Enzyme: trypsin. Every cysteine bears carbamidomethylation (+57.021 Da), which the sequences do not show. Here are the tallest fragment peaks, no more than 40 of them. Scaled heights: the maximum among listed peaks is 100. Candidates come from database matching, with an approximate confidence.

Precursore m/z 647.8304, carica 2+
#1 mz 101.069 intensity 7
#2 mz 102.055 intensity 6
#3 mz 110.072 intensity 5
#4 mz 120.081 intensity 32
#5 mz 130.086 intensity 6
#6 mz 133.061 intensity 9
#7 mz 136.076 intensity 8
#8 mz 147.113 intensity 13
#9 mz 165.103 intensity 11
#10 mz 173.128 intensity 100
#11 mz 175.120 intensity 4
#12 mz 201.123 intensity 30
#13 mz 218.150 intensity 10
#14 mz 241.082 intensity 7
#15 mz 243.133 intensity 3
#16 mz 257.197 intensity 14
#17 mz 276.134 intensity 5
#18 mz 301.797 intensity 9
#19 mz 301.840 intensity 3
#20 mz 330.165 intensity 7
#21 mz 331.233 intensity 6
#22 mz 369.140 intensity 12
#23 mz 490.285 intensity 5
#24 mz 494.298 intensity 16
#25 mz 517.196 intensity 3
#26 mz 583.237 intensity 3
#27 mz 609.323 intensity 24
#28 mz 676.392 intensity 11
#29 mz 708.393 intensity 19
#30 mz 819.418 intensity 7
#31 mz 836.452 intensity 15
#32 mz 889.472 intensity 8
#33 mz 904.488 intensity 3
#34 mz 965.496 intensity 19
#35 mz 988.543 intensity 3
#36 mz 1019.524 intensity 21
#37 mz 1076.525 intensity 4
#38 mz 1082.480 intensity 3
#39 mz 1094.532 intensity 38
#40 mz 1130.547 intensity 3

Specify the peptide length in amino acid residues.
It contains 11 residues.

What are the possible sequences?
FQDEVSVLTEK (high)

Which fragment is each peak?
120.08	imm. F
1019.52	b9
147.11	y1
676.39	y6
101.07	imm. Q
102.06	imm. E
130.09	y1-NH3
276.13	b2
490.29	y4
1130.55	b10-H2O
904.49	y8

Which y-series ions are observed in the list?
y1, y4, y6 and y8.

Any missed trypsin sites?
Count: 0.

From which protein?
Clp ATPase C-terminal domain-containing protein (SMACR_05731, A0A8S8ZH05), residues 340 to 350.